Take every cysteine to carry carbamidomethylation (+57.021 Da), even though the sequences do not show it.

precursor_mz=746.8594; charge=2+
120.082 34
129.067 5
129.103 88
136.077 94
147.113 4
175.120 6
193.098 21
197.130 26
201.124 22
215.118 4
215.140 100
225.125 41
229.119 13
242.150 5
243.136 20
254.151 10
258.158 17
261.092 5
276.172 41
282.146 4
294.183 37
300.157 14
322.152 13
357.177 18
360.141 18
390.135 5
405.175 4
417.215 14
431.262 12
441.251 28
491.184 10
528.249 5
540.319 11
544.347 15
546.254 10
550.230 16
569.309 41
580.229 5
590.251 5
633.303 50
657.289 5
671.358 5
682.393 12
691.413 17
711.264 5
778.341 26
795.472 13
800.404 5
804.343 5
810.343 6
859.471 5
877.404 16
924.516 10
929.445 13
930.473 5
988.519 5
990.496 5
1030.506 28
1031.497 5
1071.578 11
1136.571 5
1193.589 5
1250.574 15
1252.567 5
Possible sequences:
- ELGYTEEMVFKF - 99%
PTMs: none
Elemental formula: C70H101N13O21S
Cleavages seen: 9 of 11
Protein: NADH-cytochrome b5 reductase-like protein (CBR2, P83291)
Measured neutral mass: 1491.704 Da
Marked peaks: 294.183: y2 +KF, 441.251: y3 +F, 540.319: y4 +V, 671.358: y5 +M, 800.404: y6 +E, 929.445: y7 +E, 1030.506: y8 +T, 1250.574: y10 +GY, 243.136: b2 +EL, 300.157: b3 +G, 276.172: y2-H2O, 225.125: b2-H2O, 282.146: b3-H2O, 546.254: b5-H2O, 804.343: b7-H2O, 215.140: a2, 261.092: internal EM, 360.141: internal TEE, 390.135: internal EEM, 491.184: internal TEEM, 120.082: imm(F), 136.077: imm(Y)

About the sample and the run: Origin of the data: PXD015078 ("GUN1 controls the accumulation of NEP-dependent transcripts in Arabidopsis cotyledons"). organism=Arabidopsis thaliana. Sample details: strain: Col-0; genotype: wild type; material: seedlings (cotyledons); treatment: lincomycin; time: 6 days after sowing; extract: soluble protein fraction. The digestion used trypsin. Source instrument: Q Exactive.